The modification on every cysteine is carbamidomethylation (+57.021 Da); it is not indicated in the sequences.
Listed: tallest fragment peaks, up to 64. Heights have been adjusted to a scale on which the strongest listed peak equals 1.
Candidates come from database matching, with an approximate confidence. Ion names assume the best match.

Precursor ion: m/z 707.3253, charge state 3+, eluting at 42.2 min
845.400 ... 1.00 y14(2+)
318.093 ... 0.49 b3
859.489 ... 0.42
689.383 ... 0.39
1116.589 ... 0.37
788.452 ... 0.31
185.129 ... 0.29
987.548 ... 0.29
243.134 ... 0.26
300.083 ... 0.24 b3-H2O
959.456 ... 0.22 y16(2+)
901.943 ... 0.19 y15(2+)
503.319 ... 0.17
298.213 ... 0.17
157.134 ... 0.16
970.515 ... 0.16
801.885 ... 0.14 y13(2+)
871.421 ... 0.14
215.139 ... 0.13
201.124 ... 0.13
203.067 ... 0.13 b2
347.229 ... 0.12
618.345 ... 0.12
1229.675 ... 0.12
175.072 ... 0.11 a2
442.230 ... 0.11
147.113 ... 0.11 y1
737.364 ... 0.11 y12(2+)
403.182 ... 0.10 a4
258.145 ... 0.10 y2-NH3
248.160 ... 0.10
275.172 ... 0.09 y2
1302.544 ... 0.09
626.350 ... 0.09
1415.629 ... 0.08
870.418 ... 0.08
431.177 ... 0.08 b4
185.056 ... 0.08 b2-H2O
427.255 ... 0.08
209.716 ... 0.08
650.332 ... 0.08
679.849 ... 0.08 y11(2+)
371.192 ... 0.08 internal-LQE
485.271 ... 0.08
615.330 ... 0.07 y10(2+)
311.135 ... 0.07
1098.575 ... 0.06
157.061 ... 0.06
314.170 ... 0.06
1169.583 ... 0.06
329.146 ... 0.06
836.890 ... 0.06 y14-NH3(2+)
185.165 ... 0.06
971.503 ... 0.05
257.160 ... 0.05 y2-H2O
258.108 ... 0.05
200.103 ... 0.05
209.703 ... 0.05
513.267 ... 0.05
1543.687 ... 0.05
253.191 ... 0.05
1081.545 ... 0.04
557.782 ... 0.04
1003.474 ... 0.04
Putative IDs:
1) N[+0.9840]SDISEDEARDLQEEIQK: 0.95
Modifications: deamidation on N1 | Formula: C85H138N24O39 | Calculated monoisotopic mass: 2118.9553 Da | Share of listed intensity explained: 39% | Protein match: Ribosome-recycling factor (frr, P74456) | Location: 142-159 | Species: Synechocystis sp. | Order not fixed by the main ion series: N1-S2, A9-I16

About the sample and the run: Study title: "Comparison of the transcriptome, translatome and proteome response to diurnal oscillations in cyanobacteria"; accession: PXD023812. The sample material stems from Synechocystis sp. PCC 6803 substr. GT-I. Sample conditions: strain: PCC 6803 substrain GT-I; material: cells; medium: BG-11; setting: turbidostat photobioreactor, artificial day-night light regime, 7% CO2. The enzyme used for digestion was trypsin. Spectra were recorded on Q Exactive HF using HCD fragmentation.